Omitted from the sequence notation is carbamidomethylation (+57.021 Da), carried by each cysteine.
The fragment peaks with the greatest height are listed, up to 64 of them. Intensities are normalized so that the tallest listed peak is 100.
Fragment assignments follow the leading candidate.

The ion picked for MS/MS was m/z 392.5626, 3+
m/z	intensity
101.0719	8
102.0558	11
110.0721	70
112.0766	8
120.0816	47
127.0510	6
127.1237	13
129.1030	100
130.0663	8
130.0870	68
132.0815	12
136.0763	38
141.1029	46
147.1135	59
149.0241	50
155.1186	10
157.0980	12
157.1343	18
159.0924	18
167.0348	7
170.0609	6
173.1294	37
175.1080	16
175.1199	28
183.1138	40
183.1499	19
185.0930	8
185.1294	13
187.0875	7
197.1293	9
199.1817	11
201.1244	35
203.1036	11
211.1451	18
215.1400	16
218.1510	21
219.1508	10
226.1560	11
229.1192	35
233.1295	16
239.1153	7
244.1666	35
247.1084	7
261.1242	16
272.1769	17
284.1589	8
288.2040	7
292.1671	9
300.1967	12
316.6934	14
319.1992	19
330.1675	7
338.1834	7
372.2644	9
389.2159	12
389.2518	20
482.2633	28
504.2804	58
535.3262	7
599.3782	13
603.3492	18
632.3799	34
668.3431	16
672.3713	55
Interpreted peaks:
| m/z | ion |
|---|---|
| 147.1135 | y1 +K |
| 244.1666 | y2 +P |
| 372.2644 | y3 +K |
| 535.3262 | y4 +Y |
| 632.3799 | y5 +P |
| 316.6934 | y5++ |
| 203.1036 | b2 +TT |
| 129.1030 | y1-H2O |
| 130.0870 | y1-NH3 |
| 226.1560 | y2-H2O |
| 185.0930 | b2-H2O |
| 284.1589 | b3-H2O |
| 175.1080 | a2 |
| 330.1675 | int TVE |
| 102.0558 | immonium E |
| 136.0763 | immonium Y |
Proposed sequence: TTVEIPYKPK - firm, 99%
Formula: C55H90N12O16
Error: +5.3 ppm
Share of listed intensity explained: 31%
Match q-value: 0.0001
Protein: Acylglycerol lipase (CAALFM_C109980CA, A0A1D8PEQ8)
Protein's organism: Candida albicans
Measured neutral mass: 1174.666 Da
Order taken from the database: V3-I5

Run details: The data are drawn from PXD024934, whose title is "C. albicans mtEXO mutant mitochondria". In terms of species, the sample is from Candida albicans. Proteins were subjected to digestion with trypsin. Spectra were recorded on LTQ Orbitrap Elite using HCD fragmentation.